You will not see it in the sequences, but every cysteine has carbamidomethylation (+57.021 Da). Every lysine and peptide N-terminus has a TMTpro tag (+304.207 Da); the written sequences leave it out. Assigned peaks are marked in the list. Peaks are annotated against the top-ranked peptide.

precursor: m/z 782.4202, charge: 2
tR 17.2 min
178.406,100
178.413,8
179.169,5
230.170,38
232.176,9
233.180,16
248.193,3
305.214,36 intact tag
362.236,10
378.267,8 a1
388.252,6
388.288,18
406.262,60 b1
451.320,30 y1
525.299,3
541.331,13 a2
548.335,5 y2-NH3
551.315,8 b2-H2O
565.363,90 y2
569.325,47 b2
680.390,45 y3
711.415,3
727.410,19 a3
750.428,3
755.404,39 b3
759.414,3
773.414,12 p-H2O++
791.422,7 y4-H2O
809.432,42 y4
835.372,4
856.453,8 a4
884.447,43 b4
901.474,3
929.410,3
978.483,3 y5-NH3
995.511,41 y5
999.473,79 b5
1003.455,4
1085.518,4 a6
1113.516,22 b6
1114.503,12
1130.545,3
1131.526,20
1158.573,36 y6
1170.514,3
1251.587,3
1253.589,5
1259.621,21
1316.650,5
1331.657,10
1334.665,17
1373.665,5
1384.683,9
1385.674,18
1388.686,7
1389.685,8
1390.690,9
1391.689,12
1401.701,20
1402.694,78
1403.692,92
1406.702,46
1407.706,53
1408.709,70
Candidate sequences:
  TYWEDNK (0.99)
Chemical formula: C59[13C]14H108N12[15N]4O21
Monoisotopic mass: 1562.8226 Da
Mass error: +2.1 ppm
Explained intensity: 48%
Bonds covered: 6 of 6
From protein: Carboxypeptidase E (CPE, P16870)
Position in protein: 356-362
Protein's organism: Homo sapiens
Precursor neutral mass: 1562.826 Da
Order taken from the database: none

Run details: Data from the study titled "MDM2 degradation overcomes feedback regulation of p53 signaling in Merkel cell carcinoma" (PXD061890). Species of origin: Homo sapiens. The digest was prepared with trypsin. Precursors were fragmented using HCD; instrument: Orbitrap Fusion Lumos.